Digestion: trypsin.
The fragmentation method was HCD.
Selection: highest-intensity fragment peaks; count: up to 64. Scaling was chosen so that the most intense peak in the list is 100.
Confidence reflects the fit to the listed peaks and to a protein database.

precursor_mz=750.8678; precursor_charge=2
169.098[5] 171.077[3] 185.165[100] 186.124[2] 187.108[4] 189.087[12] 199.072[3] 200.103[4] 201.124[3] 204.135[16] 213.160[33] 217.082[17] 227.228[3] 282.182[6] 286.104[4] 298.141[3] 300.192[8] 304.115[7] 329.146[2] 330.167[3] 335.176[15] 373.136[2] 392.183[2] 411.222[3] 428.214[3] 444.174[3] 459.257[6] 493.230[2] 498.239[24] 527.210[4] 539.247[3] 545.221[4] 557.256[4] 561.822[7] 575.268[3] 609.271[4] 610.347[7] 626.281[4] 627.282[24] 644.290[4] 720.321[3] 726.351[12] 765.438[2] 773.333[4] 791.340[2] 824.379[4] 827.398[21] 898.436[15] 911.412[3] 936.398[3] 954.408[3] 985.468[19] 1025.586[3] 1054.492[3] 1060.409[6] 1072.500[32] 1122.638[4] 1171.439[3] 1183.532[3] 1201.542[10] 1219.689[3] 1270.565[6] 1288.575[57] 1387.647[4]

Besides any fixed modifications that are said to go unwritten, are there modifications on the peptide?
Nope.

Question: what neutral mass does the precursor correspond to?
Neutral mass: 1499.721 Da; formula: (m/z − 1.00728) × 2.

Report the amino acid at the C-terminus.
Lysine, K.

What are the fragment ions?
204.135 y_2, 335.176 y_3, 498.239 y_4, 627.282 y_5, 726.351 y_6, 827.398 y_7, 898.436 y_8, 985.468 y_9, 1072.500 y_10, 1201.542 y_11, 1288.575 y_12, 1387.647 y_13, 213.160 b_2, 300.192 b_3, 186.124 y_2-H2O, 187.108 y_2-NH3, 609.271 y_5-H2O, 1054.492 y_10-H2O, 1183.532 y_11-H2O, 1270.565 y_12-H2O, 282.182 b_3-H2O, 411.222 b_4-H2O, 185.165 a_2, 189.087 SE-CO internal, 199.072 SE-H2O internal, 201.124 TV internal, 217.082 SE internal, 286.104 SES-H2O internal, 304.115 SES internal, 330.167 TVE internal, 392.183 VEY internal, 493.230 TVEY internal

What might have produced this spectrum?
LVSESSATVEYMGK
Probability correct: 99%
Close rivals: none found

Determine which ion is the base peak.
For m/z 185.165, the assignment is a_2: the first 2 residues (LV), charge 1+, minus CO.

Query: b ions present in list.
b2 and b3.

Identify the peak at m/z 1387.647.
The signal at m/z 1387.647 is annotated y_13: the last 13 residues (VSESSATVEYMGK), charge 1+.